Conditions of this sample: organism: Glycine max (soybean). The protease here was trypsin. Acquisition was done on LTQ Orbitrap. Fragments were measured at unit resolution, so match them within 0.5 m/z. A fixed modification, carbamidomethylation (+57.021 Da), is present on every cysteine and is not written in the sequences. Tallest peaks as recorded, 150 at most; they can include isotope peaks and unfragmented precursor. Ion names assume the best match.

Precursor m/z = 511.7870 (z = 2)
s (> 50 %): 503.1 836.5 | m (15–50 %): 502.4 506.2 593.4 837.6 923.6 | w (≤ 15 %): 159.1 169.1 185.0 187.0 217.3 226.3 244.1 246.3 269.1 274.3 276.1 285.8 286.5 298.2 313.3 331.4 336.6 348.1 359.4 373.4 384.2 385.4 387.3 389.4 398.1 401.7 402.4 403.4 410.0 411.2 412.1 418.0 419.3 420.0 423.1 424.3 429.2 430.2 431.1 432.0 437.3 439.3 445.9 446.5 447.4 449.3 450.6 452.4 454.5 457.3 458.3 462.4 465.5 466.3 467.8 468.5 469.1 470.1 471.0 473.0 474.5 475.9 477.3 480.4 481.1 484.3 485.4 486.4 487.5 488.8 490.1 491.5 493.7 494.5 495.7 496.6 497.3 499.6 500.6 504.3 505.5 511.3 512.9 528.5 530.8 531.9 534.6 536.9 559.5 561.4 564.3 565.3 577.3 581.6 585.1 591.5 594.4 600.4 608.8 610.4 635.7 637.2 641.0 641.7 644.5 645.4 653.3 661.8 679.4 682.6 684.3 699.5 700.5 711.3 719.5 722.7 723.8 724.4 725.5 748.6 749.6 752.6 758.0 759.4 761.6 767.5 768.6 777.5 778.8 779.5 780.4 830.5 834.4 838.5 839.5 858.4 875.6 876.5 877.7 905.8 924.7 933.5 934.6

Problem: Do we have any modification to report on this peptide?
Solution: Negative.

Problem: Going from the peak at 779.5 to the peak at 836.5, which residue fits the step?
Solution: Gap of 57.0 observed, consistent with residue mass 57.0 for glycine (G).

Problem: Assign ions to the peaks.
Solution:
b2	187.0
b3-H2O	226.3
b3	244.1
y2	246.3
b4	430.2
b4 isotope	431.1
y4	446.5
y4 isotope	447.4
precursor-H2O++	503.1
b5	577.3
y5	593.4
y5 isotope	594.4
b7-H2O	759.4
b7	777.5
y6	779.5
y6 isotope	780.4
y7	836.5
y7 isotope	837.6
b8-H2O	858.4
b8	876.5
b8 isotope	877.7
y8	923.6
y8 isotope	924.7

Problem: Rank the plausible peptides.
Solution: VSGWFSIVK - firm